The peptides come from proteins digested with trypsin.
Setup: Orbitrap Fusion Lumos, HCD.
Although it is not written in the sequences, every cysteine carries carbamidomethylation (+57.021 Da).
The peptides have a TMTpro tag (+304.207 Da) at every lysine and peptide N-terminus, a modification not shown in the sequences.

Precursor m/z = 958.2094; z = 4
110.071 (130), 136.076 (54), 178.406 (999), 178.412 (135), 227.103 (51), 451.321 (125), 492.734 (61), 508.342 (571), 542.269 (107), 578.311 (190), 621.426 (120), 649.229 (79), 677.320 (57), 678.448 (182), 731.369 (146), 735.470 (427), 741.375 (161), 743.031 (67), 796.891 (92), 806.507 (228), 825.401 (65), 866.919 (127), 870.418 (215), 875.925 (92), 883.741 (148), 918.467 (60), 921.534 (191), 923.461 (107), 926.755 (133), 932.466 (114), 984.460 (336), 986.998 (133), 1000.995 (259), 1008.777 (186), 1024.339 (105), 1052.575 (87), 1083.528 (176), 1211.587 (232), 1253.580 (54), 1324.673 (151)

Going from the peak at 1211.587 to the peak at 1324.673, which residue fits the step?
A residue mass of 113.084, that of leucine or isoleucine (L/I), matches the observed gap of 113.086.

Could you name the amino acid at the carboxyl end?
K = lysine.

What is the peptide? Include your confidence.
1. GTDYENVQIHMGTIHPEFCDEMDAGGLGK (prob. 99%)

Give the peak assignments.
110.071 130 H immonium
136.076 54 Y immonium
178.406 999 ?
178.412 135 ?
227.103 51 internal PE
451.321 125 y1+
492.734 61 ?
508.342 571 y2+
542.269 107 ?
578.311 190 b3+
621.426 120 y3+
649.229 79 internal PEFCD
677.320 57 ?
678.448 182 y4+
731.369 146 b10++
735.470 427 y5+
741.375 161 b4+
743.031 67 b17+++
796.891 92 b11++
806.507 228 y6+
825.401 65 b12++
866.919 127 b13-H2O++
870.418 215 b5+
875.925 92 b13++
883.741 148 b20+++
918.467 60 ?
921.534 191 y7+
923.461 107 b14-H2O++
926.755 133 b21+++
932.466 114 b14++
984.460 336 b6+
986.998 133 ?
1000.995 259 b15++
1008.777 186 b23+++
1024.339 105 ?
1052.575 87 y8+
1083.528 176 b7+
1211.587 232 b8+
1253.580 54 y20++
1324.673 151 b9+